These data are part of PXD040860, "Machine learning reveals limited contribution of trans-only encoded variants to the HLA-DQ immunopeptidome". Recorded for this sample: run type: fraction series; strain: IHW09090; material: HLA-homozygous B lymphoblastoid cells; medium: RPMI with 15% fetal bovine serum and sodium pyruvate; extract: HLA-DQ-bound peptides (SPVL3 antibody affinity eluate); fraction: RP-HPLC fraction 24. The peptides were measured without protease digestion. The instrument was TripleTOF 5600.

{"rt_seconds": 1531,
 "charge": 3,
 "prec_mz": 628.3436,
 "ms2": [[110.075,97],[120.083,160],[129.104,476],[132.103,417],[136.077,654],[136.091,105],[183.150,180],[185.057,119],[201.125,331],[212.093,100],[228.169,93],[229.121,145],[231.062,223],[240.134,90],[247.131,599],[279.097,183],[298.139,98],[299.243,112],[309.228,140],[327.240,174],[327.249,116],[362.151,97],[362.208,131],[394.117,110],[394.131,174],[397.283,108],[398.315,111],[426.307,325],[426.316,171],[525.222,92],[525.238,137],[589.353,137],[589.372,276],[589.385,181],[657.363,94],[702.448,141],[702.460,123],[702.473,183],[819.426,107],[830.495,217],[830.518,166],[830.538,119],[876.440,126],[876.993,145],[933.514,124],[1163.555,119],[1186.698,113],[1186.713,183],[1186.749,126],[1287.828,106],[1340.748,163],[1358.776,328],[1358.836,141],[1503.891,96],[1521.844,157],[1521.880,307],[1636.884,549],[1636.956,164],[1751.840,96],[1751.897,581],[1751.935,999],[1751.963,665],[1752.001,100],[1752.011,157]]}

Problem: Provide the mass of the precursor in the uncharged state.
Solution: 1882.009 Da, where the mass equals 3 times (m/z − 1.00728).

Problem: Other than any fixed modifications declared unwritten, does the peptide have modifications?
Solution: No, none to report.

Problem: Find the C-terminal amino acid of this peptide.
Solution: It is leucine or isoleucine (L/I).

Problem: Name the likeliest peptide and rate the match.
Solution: KVVVYLQKLDTAYDDL
Confidence: 99%

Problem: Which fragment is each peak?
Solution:
ion	m/z
y1	132.10
y2	247.13
y3	362.15
y4	525.22
b2	228.17
b3	327.24
b4	426.31
b5	589.37
b6	702.46
b7	830.52
b10	1186.71
b13	1521.88
b14	1636.88
b15	1751.94
y2-H2O	229.12
y10-H2O	1163.56
y14-H2O++	819.43
b3-H2O	309.23
a3	299.24
a4	398.32
int(DD)	231.06
int(YD)	279.10
int(VVY)	362.21
imm Y	136.08

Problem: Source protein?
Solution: Dipeptidyl peptidase 1 (CTSC, P53634), residues 63 to 78.

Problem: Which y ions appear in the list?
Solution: y1, y2, y3 and y4.